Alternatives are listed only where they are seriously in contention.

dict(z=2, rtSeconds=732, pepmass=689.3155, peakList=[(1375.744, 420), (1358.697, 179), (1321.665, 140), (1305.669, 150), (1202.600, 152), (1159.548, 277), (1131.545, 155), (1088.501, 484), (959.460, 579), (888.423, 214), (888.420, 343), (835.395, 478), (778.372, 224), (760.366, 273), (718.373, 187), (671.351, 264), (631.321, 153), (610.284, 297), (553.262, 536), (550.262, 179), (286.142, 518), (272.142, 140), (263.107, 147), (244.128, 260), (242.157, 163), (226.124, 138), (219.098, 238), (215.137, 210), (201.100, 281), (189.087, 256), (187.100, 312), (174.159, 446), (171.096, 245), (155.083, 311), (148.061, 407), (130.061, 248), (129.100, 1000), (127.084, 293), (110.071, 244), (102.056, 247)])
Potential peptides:
#1 DYRPVEQAEAAE (99%)
Mods: none
Elemental formula: C58H88N16O23
Mass error: -3.2 ppm
Explained intensity: 27%
Bonds covered: 7 of 11
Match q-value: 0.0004
Observed mass: 1376.616 Da
Residues the ladder does not order: D1-V5
Fragment assignments:
148.061  y1 +E
219.098  y2 +A
631.321  b5
760.366  b6 +E
888.420  b7 +Q
959.460  b8 +A
1088.501  b9 +E
1159.548  b10 +A
1131.545  a10
102.056  imm E

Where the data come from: Protein cleavage by trypsin.